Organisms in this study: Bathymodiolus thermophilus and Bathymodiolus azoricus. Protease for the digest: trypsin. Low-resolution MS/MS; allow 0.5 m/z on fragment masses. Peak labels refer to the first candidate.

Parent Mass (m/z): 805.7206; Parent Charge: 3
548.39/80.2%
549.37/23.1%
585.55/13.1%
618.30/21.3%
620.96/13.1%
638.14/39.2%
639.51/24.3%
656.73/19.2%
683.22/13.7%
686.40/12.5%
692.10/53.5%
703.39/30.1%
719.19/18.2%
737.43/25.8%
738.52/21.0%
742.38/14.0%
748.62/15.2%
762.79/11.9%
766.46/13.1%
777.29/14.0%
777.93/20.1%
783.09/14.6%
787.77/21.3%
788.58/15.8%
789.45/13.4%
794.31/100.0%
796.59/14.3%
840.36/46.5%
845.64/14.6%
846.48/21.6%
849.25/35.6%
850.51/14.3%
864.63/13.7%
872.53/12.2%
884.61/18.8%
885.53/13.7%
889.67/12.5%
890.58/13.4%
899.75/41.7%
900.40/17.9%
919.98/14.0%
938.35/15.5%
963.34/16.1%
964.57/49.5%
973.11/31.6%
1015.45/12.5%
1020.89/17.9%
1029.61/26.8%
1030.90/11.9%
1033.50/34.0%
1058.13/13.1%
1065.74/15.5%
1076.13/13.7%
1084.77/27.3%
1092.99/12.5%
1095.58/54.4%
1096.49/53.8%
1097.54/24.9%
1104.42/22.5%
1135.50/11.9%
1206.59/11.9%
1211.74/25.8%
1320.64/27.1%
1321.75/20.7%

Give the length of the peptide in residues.
The peptide has 23 residues.

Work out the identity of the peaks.
548.39 = y9++; 618.30 = b6+; 638.14 = y5+; 692.10 = y12++; 737.43 = y6+; 748.62 = y13++; 766.46 = b16++; 840.36 = b17++; 849.25 = y16++; 884.61 = y7+; 885.53 = y7+ M+1; 889.67 = b18++; 899.75 = y17++; 973.11 = y18++; 1029.61 = y19++; 1033.50 = b11+; 1084.77 = b21++ or y20-H2O++; 1095.58 = y9+; 1135.50 = b22++; 1320.64 = b14+; 1321.75 = b14+ M+1

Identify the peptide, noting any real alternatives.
{"GDGQLFTGSGIATDPNFVFNETK": "near certain, 99%"}

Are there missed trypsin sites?
No missed cleavages.

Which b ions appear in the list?
b6, b11, b14, b16, b17, b18 and b22.